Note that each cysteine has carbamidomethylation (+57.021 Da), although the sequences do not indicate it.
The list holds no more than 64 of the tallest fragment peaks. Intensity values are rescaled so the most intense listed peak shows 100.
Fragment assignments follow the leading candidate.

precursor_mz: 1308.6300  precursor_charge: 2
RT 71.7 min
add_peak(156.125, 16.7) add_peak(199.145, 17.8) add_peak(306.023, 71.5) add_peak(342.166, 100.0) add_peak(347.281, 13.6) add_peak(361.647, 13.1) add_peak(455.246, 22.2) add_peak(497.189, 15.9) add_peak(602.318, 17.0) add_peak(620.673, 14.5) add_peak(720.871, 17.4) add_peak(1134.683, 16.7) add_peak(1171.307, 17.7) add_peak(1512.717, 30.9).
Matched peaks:
199.145	a2
342.166	b3
455.246	b4
602.318	b5
1512.717	y12
Candidates, best first:
1) [Delta:H(2)C(2)]-SLDLFNCEVTNLNDYRENVFK | 40%
Observed mass: 2615.245 Da

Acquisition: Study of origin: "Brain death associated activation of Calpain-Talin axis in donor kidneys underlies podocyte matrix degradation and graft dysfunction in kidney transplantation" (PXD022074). Species: Homo sapiens. Experimental condition: run type: fraction series; material: kidney cortex biopsy, pooled; fraction: gel slice 17. The peptides come from proteins digested with trypsin. Instrument used: Q Exactive HF.